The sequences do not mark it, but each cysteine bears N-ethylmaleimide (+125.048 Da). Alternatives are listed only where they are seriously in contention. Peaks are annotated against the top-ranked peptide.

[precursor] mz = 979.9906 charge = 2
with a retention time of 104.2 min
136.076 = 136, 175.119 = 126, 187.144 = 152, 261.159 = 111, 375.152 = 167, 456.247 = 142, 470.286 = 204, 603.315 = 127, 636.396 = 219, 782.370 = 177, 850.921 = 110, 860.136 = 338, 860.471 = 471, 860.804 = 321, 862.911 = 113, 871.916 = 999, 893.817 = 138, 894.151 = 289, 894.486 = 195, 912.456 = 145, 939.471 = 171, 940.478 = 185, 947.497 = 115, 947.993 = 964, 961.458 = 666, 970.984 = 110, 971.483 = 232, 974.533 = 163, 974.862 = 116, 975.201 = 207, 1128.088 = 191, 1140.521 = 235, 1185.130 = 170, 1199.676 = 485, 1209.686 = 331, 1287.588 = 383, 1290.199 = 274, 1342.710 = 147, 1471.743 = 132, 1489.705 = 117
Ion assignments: 947.99: precursor-CH4SO 2+ | 971.48: precursor-NH3 2+ | 636.40: y5 | 470.29: y4 | 375.15: b4 | 1342.71: y11 | 1471.74: y12 | 1489.71: b13 | 970.98: precursor-H2O 2+
Peptide candidates:
- SSEALENM(+15.99)FNAIR(+10.01)PFAK(+8.01)	favoured
Observed mass: 1957.967 Da

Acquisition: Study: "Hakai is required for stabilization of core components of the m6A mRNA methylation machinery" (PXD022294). Species of origin: Drosophila melanogaster. Experimental condition: strain: S2R+; material: cells; silac mix: Hakai knockdown (heavy) vs lacZ control knockdown (light), forward. The enzyme used for digestion was trypsin. Tandem mass spectra were obtained on Q Exactive Plus by means of HCD fragmentation.